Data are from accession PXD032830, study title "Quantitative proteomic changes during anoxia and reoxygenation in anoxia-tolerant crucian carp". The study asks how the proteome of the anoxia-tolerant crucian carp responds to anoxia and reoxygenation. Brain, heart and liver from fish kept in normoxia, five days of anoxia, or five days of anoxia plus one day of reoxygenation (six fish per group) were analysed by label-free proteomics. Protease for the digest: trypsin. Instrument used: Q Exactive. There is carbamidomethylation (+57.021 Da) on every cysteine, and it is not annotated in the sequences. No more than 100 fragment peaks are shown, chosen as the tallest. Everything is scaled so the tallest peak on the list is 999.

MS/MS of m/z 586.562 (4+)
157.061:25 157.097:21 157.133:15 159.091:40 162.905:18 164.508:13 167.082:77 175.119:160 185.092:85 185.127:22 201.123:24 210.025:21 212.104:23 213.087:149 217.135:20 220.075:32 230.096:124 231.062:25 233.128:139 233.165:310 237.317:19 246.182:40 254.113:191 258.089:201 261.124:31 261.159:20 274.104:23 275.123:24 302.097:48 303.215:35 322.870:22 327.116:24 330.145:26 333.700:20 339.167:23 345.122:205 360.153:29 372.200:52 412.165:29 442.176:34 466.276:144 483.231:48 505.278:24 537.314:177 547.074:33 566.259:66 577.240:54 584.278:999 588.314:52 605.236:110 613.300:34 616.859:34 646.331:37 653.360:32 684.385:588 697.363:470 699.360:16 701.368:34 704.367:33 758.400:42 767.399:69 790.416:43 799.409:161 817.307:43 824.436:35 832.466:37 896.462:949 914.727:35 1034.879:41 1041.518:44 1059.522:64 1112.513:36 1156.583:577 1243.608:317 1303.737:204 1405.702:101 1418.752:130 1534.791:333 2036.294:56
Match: TNRPDLIDDALMRPGRFEVK [90%]
Modifications: none
Matched intensity: 26%
Bond coverage: 9 of 19
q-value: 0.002
Precursor neutral mass: 2342.219 Da
Explained peaks: b5 (584.278) | b6 (697.363) | y11 (1303.737) | y12 (1418.752) | y13^2+ (767.399) | b5-18 (566.259) | b3 (372.200) | int. DDA (302.097) | int. NRPD (483.231) | y13-18^2+ (758.400) | y2 (246.182) | y7 (832.466) | y12-17^2+ (701.368) | y10^2+ (616.859)